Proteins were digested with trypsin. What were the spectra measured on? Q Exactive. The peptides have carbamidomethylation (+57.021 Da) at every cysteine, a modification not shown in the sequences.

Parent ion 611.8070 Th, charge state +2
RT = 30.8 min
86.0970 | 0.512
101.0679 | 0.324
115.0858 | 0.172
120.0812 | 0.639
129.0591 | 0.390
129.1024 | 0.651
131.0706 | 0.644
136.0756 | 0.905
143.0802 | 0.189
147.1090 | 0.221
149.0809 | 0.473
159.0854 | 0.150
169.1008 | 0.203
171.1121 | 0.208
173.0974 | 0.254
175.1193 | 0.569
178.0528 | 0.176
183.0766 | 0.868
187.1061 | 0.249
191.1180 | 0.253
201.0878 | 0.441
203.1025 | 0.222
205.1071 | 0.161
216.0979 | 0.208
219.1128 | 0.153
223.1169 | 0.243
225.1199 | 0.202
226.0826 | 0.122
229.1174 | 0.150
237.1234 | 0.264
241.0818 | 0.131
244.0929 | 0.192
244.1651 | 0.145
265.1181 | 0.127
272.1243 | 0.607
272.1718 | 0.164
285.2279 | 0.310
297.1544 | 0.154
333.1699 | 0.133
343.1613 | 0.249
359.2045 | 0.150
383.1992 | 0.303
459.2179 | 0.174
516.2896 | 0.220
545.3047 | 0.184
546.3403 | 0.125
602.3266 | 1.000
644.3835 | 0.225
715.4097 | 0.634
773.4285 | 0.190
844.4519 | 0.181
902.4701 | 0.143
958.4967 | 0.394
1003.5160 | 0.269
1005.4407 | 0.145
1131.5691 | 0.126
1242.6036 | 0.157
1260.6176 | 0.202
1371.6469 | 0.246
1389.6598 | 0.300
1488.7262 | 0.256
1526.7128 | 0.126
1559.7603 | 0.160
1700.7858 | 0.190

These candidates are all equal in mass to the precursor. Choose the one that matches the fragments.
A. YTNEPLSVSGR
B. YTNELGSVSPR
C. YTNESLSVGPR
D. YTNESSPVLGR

B, which is YTNELGSVSPR.

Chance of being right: 99%
Fragment assignments: y6 at 602.3266, immonium Y at 136.0756, y7 at 715.4097, y1 at 175.1193, immonium L/I at 86.0970, y9 at 958.4967, a2 at 237.1234, y5 at 545.3047, y8 at 844.4519, y2 at 272.1718, y3 at 359.2045, b2 at 265.1181